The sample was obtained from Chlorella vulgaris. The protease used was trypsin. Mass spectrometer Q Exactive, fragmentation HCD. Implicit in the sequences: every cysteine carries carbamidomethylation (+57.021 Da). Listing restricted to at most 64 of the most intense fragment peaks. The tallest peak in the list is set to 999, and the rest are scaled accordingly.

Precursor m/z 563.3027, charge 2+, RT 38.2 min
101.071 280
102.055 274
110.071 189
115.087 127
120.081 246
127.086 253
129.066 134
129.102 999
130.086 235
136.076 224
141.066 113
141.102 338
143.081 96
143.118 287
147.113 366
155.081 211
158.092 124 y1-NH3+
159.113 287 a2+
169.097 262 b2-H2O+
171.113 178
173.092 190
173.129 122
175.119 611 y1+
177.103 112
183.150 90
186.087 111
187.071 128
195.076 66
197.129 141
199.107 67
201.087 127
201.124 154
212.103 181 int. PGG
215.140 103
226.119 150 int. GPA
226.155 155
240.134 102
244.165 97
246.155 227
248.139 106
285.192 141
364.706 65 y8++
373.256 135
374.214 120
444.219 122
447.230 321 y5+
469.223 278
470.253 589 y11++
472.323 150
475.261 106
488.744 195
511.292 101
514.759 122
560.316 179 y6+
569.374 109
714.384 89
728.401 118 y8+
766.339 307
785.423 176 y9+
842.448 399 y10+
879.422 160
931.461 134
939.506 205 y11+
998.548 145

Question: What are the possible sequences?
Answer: SVPGGPALGSAGR
Certainty: very strong

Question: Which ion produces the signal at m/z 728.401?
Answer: m/z 728.401: y8+, the last 8 residues (PALGSAGR), charge 1+.

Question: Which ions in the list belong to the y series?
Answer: y1, y5, y6, y8, y9, y10 and y11.

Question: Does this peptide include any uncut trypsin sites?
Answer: Missed cleavages: none.